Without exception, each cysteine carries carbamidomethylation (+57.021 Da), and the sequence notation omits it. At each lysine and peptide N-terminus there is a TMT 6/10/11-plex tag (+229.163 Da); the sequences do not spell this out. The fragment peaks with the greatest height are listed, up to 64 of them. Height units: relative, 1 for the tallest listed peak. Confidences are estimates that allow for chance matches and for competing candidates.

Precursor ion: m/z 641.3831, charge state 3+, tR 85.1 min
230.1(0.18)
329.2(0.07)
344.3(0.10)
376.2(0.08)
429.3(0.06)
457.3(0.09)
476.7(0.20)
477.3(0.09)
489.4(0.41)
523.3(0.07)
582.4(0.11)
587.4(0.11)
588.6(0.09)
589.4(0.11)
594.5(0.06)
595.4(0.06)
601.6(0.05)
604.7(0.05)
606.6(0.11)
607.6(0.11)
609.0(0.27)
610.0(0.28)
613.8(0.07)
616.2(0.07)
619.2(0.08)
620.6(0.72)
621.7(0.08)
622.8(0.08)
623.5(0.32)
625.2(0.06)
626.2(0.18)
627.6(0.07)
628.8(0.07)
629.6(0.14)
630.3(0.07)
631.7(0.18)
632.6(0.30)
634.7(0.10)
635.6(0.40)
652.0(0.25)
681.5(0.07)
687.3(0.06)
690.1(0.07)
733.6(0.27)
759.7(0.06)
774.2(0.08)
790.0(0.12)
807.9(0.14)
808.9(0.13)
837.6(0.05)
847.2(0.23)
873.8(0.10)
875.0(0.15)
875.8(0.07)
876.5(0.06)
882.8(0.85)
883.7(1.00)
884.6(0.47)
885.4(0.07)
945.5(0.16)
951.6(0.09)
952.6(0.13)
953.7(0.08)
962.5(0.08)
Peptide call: NISNTGEKPFK
P(correct): 99%
Also possible: none
PTMs: only the fixed ones
Intensity explained: 32%
Cleavages seen: 9 of 10
Organism: Homo sapiens
Order not shown by the fragments: G6-E7
Assigned peaks:
230.1(0.18) ?
329.2(0.07) ?
344.3(0.10) b1
376.2(0.08) y1
429.3(0.06) a2
457.3(0.09) b2
476.7(0.20) ?
477.3(0.09) ?
489.4(0.41) y9+++ or y4++
523.3(0.07) y2
582.4(0.11) y6++
587.4(0.11) ?
588.6(0.09) ?
589.4(0.11) ?
594.5(0.06) ?
595.4(0.06) ?
601.6(0.05) ?
604.7(0.05) ?
606.6(0.11) ?
607.6(0.11) ?
609.0(0.27) ?
610.0(0.28) ?
613.8(0.07) ?
616.2(0.07) ?
619.2(0.08) ?
620.6(0.72) y3
621.7(0.08) y3 iso1
622.8(0.08) ?
623.5(0.32) ?
625.2(0.06) ?
626.2(0.18) ?
627.6(0.07) ?
628.8(0.07) ?
629.6(0.14) ?
630.3(0.07) ?
631.7(0.18) ?
632.6(0.30) y7++
634.7(0.10) ?
635.6(0.40) precursor-H2O+++
652.0(0.25) b8++
681.5(0.07) ?
687.3(0.06) ?
690.1(0.07) y8++
733.6(0.27) y9++
759.7(0.06) ?
774.2(0.08) b10++
790.0(0.12) y10++
807.9(0.14) ?
808.9(0.13) ?
837.6(0.05) ?
847.2(0.23) ?
873.8(0.10) ?
875.0(0.15) ?
875.8(0.07) ?
876.5(0.06) ?
882.8(0.85) ?
883.7(1.00) ?
884.6(0.47) ?
885.4(0.07) ?
945.5(0.16) b7
951.6(0.09) ?
952.6(0.13) ?
953.7(0.08) ?
962.5(0.08) ?

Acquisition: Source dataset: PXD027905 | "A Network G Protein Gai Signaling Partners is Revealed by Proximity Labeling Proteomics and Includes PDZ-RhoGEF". Taxon: Homo sapiens. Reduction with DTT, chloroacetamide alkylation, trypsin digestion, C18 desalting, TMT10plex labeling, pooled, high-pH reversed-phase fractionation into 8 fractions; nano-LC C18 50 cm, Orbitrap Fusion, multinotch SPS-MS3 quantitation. Proteins were cut into peptides with trypsin. Instrument: Orbitrap Fusion, CID. The fragment scans are low resolution (about ±0.5 m/z).